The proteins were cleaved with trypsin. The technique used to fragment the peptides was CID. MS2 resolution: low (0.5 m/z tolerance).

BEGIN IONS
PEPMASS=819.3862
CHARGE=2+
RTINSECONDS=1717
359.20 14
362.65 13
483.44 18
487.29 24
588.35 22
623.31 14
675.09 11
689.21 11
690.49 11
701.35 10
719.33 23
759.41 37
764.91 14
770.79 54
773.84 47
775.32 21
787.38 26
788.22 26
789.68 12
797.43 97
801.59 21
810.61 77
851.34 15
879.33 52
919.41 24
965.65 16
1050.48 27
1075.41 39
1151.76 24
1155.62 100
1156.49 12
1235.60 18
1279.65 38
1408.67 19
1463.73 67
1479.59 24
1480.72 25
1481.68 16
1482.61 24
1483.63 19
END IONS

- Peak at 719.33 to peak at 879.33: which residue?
  It works out to 160.00, which fits cysteine (C) with carbamidomethylation (residue mass 160.03).

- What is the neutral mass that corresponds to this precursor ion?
  1636.758 Da, which is the difference m/z − 1.00728 multiplied by 2.

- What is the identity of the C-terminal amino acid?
  R = arginine.

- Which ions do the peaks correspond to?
  y6 at 759.41, y7 +C[+57.0215] at 919.41, y8 +M at 1050.48, y10 +QT at 1279.65, b1 +[+229.1629]-E at 359.20, b2 +Q at 487.29, b3 +T at 588.35, b4 +M at 719.33, b5 +C[+57.0215] at 879.33, b7 +PV at 1075.41, b8 +C[+57.0215] at 1235.60, b10 +LD at 1463.73, b4-H2O at 701.35, p-H2O++ at 810.61

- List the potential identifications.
  [+229.1629]-EQTMC[+57.0215]PVC[+57.0215]LDR
Confidence: 99%
Next best: none

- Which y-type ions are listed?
  y6, y7, y8 and y10.